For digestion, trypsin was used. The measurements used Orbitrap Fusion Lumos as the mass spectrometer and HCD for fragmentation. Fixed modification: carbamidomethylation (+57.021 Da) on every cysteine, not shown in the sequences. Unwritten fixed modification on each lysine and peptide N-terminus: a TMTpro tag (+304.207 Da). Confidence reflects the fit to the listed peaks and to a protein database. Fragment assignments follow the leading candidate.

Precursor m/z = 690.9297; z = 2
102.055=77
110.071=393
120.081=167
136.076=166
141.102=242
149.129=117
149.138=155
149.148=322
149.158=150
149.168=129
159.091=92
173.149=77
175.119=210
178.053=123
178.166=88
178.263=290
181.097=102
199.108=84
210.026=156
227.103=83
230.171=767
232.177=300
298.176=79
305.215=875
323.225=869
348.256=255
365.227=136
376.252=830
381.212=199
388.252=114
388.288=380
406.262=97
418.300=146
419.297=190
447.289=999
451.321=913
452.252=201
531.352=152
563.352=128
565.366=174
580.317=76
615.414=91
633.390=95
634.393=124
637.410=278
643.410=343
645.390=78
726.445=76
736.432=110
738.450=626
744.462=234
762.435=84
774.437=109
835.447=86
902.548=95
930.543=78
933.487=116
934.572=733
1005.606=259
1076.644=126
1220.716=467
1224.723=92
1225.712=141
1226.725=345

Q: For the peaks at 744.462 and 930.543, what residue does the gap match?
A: The gap comes to 186.081. The residue that fits is tryptophan (W), residue mass 186.079.

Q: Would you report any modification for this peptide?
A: No, there is none to report.

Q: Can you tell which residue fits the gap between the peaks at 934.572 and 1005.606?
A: A residue mass of 71.037, that of alanine (A), matches the observed gap of 71.034.

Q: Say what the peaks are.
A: b_2 (447.289), y_1 (451.321), intact tag (305.215), b_1 (376.252), y_5 (934.572), y_3 (738.450), b_4 (643.410), y_6 (1005.606), a_1 (348.256), b_5 (744.462), a_2 (419.297), a_6 (902.548), Imm-W (159.091), a_4 (615.414), internal PVT (298.176), b_6 (930.543), b_5-H2O (726.445)

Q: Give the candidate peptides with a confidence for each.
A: AAPVTWK, high, 99%

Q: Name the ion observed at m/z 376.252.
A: The peak at m/z 376.252 is the ion b_1, which here means the first residue (A), charge 1+.

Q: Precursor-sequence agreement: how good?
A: Theoretical m/z 690.9284; mass error +1.9 ppm.